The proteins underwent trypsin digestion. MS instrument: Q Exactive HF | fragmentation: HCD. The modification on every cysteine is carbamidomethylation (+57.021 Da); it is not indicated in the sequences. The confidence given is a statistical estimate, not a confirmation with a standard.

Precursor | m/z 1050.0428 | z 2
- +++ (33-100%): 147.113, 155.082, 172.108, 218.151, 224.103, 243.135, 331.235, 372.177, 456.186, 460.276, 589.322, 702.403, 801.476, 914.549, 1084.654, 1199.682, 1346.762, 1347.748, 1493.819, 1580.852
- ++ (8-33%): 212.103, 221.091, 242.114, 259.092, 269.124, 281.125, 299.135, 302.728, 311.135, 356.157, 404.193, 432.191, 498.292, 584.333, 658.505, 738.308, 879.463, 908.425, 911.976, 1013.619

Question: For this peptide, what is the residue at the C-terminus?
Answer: Lysine [K].

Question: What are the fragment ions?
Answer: 147.113 is y1; 155.082 is int. GP; 212.103 is int. GGP; 218.151 is y2; 221.091 is b2; 224.103 is int. PGS-H2O; 242.114 is int. PGS; 243.135 is int. IE; 259.092 is int. EE; 269.124 is int. GGPG; 299.135 is int. GPGS; 331.235 is y3; 372.177 is int. IEE; 404.193 is a5; 432.191 is b5; 460.276 is y4; 589.322 is y5; 702.403 is y6; 801.476 is y7; 914.549 is y8; 1013.619 is y9; 1084.654 is y10; 1199.682 is y11; 1346.762 is y12; 1493.819 is y13; 1580.852 is y14

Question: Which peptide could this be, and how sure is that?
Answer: YGGPGSSFFDAVLVIEELAK
Confidence: almost certain

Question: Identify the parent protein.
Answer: Short/branched chain specific acyl-CoA dehydrogenase, mitochondrial (acdh-3, O44549, Caenorhabditis elegans), residues 94 to 113.

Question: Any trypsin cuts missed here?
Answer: None.

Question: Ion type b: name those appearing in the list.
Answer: b2 and b5.

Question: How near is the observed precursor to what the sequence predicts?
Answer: Expected m/z 1050.0384; deviation +4.2 ppm.